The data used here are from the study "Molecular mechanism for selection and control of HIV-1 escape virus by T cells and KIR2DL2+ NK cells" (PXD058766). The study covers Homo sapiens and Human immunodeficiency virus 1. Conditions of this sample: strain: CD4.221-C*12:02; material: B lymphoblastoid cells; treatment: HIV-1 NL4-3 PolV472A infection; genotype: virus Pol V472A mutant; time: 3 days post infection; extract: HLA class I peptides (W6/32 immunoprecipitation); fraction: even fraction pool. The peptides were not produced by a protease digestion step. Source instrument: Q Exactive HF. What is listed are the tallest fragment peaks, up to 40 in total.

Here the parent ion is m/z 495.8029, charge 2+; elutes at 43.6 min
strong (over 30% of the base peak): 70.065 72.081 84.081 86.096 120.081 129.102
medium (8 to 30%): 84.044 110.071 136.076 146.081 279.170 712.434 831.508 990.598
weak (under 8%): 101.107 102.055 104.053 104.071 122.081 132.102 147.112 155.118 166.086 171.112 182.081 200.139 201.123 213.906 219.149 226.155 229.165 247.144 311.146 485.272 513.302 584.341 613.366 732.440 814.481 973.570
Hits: {"KAADKVVFL": 0.65, "KVEQKVFL": 0.25}
More than one sequence is compatible with the scan.
Precursor neutral mass: 989.591 Da
Annotation, assuming the first: 132.102 (y1) | 279.170 (y2) | 200.139 (b2) | 613.366 (b6) | 712.434 (b7) | 101.107 (a1) | 990.598 (precursor) | 72.081 (imm V) | 84.081 (imm K-17) | 86.096 (imm L/I) | 120.081 (imm F)